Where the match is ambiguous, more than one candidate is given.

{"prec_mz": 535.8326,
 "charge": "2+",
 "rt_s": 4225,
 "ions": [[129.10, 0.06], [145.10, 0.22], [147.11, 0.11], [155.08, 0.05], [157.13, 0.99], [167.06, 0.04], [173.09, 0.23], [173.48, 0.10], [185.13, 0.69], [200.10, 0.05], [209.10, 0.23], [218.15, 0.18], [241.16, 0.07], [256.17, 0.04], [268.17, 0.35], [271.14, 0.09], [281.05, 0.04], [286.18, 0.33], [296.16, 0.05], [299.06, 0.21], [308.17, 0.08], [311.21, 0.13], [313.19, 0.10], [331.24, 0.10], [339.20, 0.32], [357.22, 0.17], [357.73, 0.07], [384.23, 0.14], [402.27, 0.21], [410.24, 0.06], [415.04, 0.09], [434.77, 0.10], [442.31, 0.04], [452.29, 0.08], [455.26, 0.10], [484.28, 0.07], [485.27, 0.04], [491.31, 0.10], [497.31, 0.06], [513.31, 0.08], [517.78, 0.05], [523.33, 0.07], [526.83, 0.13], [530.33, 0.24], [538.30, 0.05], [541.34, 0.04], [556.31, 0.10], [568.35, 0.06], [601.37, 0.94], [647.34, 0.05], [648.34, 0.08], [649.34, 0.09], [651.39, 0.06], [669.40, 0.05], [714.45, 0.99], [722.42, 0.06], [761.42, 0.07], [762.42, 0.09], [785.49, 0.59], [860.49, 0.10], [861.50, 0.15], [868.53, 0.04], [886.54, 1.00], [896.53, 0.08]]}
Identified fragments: y1 +K at 147.11; y2 +A at 218.15; y3 +L at 331.24; y4 +A at 402.27; y5 +Q at 530.33; y6 +A at 601.37; y7 +L at 714.45; y7^2 at 357.73; y8 +A at 785.49; y9 +T at 886.54; b2 +AL at 185.13; b3 +T at 286.18; b4 +A at 357.22; b6 +LA at 541.34; b7 +Q at 669.40; y1-18 at 129.10; y5-17 at 513.31; y9-18 at 868.53; y9-18^2 at 434.77; y10-18^2 at 491.31; b3-18 at 268.17; b4-18 at 339.20; b5-18 at 452.29; b6-18 at 523.33; b7-18 at 651.39; b8-18 at 722.42; a2 at 157.13; parent-18^2 at 526.83; int. TA-28 at 145.10; int. TA-18 at 155.08; int. TA at 173.09; int. AQ at 200.10; int. ALA at 256.17; int. AQA at 271.14; int. LAQ at 313.19; int. ALAQ at 384.23
Ranking:
- ALTALAQALAK | 99%
Bonds covered: 9 of 10
Residues whose order the peaks leave open: A1-L2

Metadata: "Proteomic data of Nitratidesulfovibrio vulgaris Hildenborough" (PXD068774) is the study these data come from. The specimen is from Nitratidesulfovibrio vulgaris str. Hildenborough. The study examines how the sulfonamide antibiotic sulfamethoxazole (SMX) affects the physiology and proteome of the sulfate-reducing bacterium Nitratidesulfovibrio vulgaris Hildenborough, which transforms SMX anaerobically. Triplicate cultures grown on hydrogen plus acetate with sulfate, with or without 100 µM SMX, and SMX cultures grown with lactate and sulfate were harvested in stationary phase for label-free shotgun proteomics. Sample conditions: strain: Hildenborough DSM 644; material: whole cell pellet; treatment: no sulfamethoxazole; dose: 0 µM; medium: hydrogen, acetate, sulfate; time: day 31, late stationary phase; extract: tryptic digest of crude extract. Enzymatic digestion was performed using trypsin. Spectra were recorded on Orbitrap Fusion using HCD fragmentation.